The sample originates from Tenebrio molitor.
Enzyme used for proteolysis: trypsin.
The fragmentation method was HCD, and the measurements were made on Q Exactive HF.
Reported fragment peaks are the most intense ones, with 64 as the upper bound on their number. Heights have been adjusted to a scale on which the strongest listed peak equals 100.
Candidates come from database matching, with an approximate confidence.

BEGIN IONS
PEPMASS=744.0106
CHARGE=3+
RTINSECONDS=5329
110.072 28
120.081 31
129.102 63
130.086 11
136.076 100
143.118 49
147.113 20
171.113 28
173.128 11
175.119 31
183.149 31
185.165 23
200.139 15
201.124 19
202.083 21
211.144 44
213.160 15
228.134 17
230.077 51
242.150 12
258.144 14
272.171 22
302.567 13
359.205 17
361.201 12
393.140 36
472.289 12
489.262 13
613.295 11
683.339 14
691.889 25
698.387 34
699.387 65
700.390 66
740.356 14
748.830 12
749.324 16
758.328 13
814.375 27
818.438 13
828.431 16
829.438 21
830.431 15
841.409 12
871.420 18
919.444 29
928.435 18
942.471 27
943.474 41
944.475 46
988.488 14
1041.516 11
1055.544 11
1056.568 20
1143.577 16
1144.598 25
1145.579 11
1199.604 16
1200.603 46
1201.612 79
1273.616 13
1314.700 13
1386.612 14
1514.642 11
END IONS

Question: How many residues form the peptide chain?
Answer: Residues: 18.

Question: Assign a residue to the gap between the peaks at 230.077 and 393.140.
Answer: The interval measures 163.063 and matches tyrosine (Y), residue mass 163.063.

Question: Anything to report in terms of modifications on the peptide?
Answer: Yes, the following: carbamidomethylation on H15.

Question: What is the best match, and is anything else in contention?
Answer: NDYPLIQDDDLSTGH[Carbamidomethyl]QWR
Match probability: 90%

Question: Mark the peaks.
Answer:
ion	m/z
y1	175.119
y2	361.201
y3	489.262
y4	683.339
y5	740.356
y6	841.409
y7	928.435
y8	1041.516
y11	1386.612
y12	1514.642
y13^2+	814.375
y15^2+	919.444
y15^3+	613.295
b2	230.077
b3	393.140
y12-H2O^2+	748.830
y12-NH3^2+	749.324
a2	202.083
immonium H	110.072
immonium Y	136.076